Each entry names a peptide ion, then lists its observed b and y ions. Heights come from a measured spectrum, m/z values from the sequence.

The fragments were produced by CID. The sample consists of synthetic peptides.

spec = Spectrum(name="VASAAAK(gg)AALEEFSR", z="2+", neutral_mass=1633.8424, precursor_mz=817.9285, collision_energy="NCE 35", x=[258.145, 262.151, 329.182, 357.201, 400.219, 409.219, 426.217, 428.238, 461.735, 471.256, 538.262, 582.804, 613.822, 618.323, 653.841, 667.305, 687.357, 689.360, 713.394, 732.876, 768.394, 780.389, 784.431, 851.426, 855.468, 922.463, 968.552, 1097.595, 1164.601, 1226.638, 1235.638, 1306.675, 1373.706, 1377.712, 1460.738, 1464.744], abundance=[4, 8, 3, 2, 6, 21, 4, 6, 2, 10, 44, 7, 10, 9, 10, 59, 11, 15, 41, 48, 11, 66, 28, 71, 24, 100, 32, 23, 45, 13, 37, 14, 14, 2, 7, 1], ion=["b3", "y2", "b4", "b7++", "b5", "y3", "y7++", "b9++", "y8++", "b6", "y4", "y9++", "b12++", "y10++", "y11++", "y5", "b13++", "y12++", "b7", "y13++", "y14++", "y6", "b8", "y7", "b9", "y8", "b10", "b11", "y9", "b12", "y10", "y11", "b13", "y12", "b14", "y13"])

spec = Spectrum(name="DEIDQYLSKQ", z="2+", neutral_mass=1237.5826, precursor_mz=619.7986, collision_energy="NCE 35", x=[245.077, 275.171, 358.161, 362.203, 383.708, 441.222, 473.188, 475.287, 497.764, 546.764, 562.285, 601.246, 638.351, 764.310, 766.409, 877.394, 881.436, 964.426, 994.520, 1092.521], abundance=[21, 19, 9, 46, 2, 2, 23, 24, 21, 37, 5, 49, 18, 17, 18, 65, 47, 42, 27, 100], ion=["b2", "y2", "b3", "y3", "y6++", "y7++", "b4", "y4", "y8++", "b9++", "y9++", "b5", "y5", "b6", "y6", "b7", "y7", "b8", "y8", "b9"])

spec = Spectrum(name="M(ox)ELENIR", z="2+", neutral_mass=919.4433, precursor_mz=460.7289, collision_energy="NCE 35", x=[175.119, 277.085, 288.203, 322.690, 390.169, 402.246, 519.212, 531.289, 633.255, 644.373, 746.339, 773.415], abundance=[11, 30, 11, 4, 39, 25, 9, 82, 4, 100, 5, 11], ion=["y1", "b2", "y2", "y5++", "b3", "y3", "b4", "y4", "b5", "y5", "b6", "y6"])

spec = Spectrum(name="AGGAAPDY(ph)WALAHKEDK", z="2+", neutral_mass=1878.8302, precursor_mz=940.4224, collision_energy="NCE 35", x=[328.162, 391.182, 425.214, 456.251, 519.277, 540.241, 549.291, 656.336, 670.805, 681.287, 727.373, 728.319, 745.335, 776.845, 783.271, 809.856, 812.364, 840.457, 847.882, 867.370, 876.393, 904.904, 911.495, 969.350, 1040.387, 1097.574, 1153.471, 1224.509, 1340.604, 1361.567, 1455.630, 1489.662, 1552.683, 1618.705, 1623.720], abundance=[7, 6, 1, 6, 9, 4, 2, 21, 4, 26, 43, 17, 3, 100, 8, 8, 41, 17, 7, 68, 63, 24, 13, 6, 9, 10, 16, 14, 15, 16, 11, 7, 32, 3, 2], ion=["b5", "y3", "b6", "y8++", "y4", "b7", "y9++", "y5", "y10++", "b13++", "y6", "y11++", "b14++", "y12++", "b8", "b15++", "y13++", "y7", "y14++", "b16++", "y15++", "y16++", "y8", "b9", "b10", "y9", "b11", "b12", "y10", "b13", "y11", "b14", "y12", "b15", "y13"])

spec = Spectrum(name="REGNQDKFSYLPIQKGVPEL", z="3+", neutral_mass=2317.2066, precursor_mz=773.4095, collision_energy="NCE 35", x=[358.197, 442.266, 457.215, 488.236, 490.792, 514.287, 531.752, 585.274, 613.283, 628.866, 642.382, 669.826, 672.382, 700.301, 745.916, 809.964, 828.396, 838.923, 867.477, 883.525, 902.971, 931.507, 975.464, 980.578, 988.528, 1017.039, 1029.542, 1062.496, 1093.662, 1338.644, 1343.757], abundance=[21, 1, 3, 6, 4, 4, 3, 7, 7, 4, 13, 34, 7, 13, 37, 1, 6, 6, 1, 3, 10, 4, 4, 100, 4, 7, 7, 1, 6, 3, 1], ion=["y3", "y8++", "b4", "b8++", "y9++", "y5", "b9++", "b5", "b10++", "y11++", "y6", "b11++", "y12++", "b6", "y13++", "y14++", "b7", "b14++", "y15++", "y8", "b15++", "y16++", "b8", "y9", "y17++", "y18++", "b18++", "b9", "y10", "b11", "y12"])

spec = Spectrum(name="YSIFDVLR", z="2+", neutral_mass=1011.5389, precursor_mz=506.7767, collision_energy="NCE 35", x=[175.119, 251.103, 288.203, 364.187, 381.729, 387.271, 502.298, 626.282, 649.367, 762.451, 838.435, 849.483], abundance=[2, 9, 3, 2, 4, 10, 4, 4, 100, 26, 1, 9], ion=["y1", "b2", "y2", "b3", "y6++", "y3", "y4", "b5", "y5", "y6", "b7", "y7"])

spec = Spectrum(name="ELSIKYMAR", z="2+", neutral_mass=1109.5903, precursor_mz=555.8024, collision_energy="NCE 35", x=[175.119, 243.134, 246.156, 286.176, 330.166, 334.681, 367.708, 377.197, 391.223, 433.228, 434.739, 443.250, 468.747, 491.281, 540.260, 571.345, 668.355, 734.408, 781.439, 865.449, 868.471, 936.486, 981.555], abundance=[8, 7, 6, 2, 8, 14, 1, 22, 11, 2, 76, 5, 2, 60, 100, 2, 70, 6, 20, 3, 35, 5, 3], ion=["y1", "b2", "y2", "b5++", "b3", "y5++", "b6++", "y3", "y6++", "b7++", "y7++", "b4", "b8++", "y8++", "y4", "b5", "y5", "b6", "y6", "b7", "y7", "b8", "y8"])

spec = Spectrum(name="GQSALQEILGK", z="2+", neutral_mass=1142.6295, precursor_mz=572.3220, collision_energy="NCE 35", x=[186.087, 204.134, 273.119, 317.218, 344.156, 400.747, 430.302, 457.241, 479.782, 543.811, 559.345, 585.299, 687.404, 714.342, 800.488, 827.426, 871.525, 940.510, 958.557, 997.531], abundance=[22, 27, 8, 31, 5, 2, 15, 13, 9, 1, 22, 6, 47, 6, 42, 21, 52, 65, 100, 6], ion=["b2", "y2", "b3", "y3", "b4", "y7++", "y4", "b5", "y9++", "y10++", "y5", "b6", "y6", "b7", "y7", "b8", "y8", "b9", "y9", "b10"])

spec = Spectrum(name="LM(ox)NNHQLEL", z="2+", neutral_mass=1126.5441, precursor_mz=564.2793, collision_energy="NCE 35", x=[261.145, 374.229, 377.669, 434.211, 489.213, 498.732, 502.287, 507.737, 626.271, 639.346, 754.330, 867.432, 996.457], abundance=[5, 1, 2, 8, 5, 100, 2, 3, 3, 1, 4, 29, 5], ion=["y2", "y3", "b6++", "b7++", "b4", "b8++", "y4", "y8++", "b5", "y5", "b6", "y7", "b8"])

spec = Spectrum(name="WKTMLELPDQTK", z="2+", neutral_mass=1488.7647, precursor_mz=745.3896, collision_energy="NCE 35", x=[248.160, 315.182, 376.219, 416.229, 491.246, 547.270, 588.299, 652.350, 660.354, 701.383, 789.396, 830.425, 902.480, 943.509, 999.533, 1074.550, 1114.560, 1175.598, 1242.619, 1343.666], abundance=[2, 18, 7, 7, 2, 6, 59, 16, 17, 39, 16, 41, 39, 33, 2, 32, 16, 100, 5, 3], ion=["y2", "b2", "y3", "b3", "y4", "b4", "y5", "y11++", "b5", "y6", "b6", "y7", "b7", "y8", "b8", "y9", "b9", "y10", "b10", "b11"])